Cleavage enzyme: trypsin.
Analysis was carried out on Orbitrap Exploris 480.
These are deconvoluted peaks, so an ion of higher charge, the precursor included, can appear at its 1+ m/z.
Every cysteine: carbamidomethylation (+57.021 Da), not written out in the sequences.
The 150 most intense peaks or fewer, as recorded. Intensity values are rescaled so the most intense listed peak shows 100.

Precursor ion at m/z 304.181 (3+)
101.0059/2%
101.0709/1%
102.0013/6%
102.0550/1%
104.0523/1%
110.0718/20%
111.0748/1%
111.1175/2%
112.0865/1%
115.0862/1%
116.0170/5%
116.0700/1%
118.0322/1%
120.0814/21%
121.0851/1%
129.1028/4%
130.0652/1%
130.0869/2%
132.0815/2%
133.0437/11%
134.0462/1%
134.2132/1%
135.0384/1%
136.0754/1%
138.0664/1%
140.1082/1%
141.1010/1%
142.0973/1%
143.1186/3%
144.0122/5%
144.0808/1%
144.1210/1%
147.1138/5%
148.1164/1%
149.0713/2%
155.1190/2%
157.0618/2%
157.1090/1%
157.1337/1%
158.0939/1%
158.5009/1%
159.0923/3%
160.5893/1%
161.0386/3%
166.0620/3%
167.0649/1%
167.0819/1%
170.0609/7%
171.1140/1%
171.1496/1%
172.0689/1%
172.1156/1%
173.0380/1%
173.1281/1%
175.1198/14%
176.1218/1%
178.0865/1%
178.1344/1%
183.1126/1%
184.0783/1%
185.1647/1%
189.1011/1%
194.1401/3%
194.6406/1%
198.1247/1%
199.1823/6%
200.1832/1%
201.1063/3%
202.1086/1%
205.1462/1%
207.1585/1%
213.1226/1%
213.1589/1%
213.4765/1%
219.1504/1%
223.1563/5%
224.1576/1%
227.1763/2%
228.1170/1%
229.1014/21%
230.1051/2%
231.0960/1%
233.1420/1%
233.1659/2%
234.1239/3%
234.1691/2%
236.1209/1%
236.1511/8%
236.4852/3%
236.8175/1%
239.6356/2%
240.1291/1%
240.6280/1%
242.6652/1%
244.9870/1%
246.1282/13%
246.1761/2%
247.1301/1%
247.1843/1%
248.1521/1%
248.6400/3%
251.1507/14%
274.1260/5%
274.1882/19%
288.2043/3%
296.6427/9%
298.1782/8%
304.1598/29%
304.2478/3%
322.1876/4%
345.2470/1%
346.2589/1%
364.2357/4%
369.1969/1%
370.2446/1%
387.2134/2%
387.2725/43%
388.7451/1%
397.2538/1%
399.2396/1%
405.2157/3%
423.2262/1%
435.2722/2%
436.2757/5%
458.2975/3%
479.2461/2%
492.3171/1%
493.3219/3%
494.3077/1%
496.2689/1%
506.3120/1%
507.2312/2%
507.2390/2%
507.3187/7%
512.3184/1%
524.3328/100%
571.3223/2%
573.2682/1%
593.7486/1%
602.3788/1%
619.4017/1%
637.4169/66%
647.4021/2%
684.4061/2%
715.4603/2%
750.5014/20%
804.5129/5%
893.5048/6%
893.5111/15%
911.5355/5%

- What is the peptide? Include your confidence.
  CLLHIVR (99%)

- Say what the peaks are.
    110.0718 immonium H
  111.0748 immonium H M+1
  112.0865 immonium R-NH3
  133.0437 a1
  134.0462 a1 M+1
  157.1090 y1-H2O
  158.0939 y1-NH3
  175.1198 y1
  176.1218 y1 M+1
  185.1647 internal IV-CO
  194.1401 y3^2
  194.6406 y3^2 M+1
  199.1823 internal LL-CO
  200.1832 internal LL-CO M+1
  213.1589 internal IV
  223.1563 internal LH-CO
  224.1576 internal LH-CO M+1
  227.1763 internal LL
  246.1282 a2
  247.1301 a2 M+1
  251.1507 internal LH
  274.1260 b2
  274.1882 y2
  298.1782 precursor-H2O^3
  364.2357 internal LLH
  369.1969 b3-H2O
  370.2446 y3-NH3
  387.2725 y3
  524.3328 y4
  637.4169 y5
  750.5014 y6

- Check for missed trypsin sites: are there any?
  Missed sites: 0.

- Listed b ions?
  b2.

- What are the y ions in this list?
  y1, y2, y3, y4, y5 and y6.

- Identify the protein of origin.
  RRP12-like protein (RRP12, Q5JTH9), residues 839 to 845.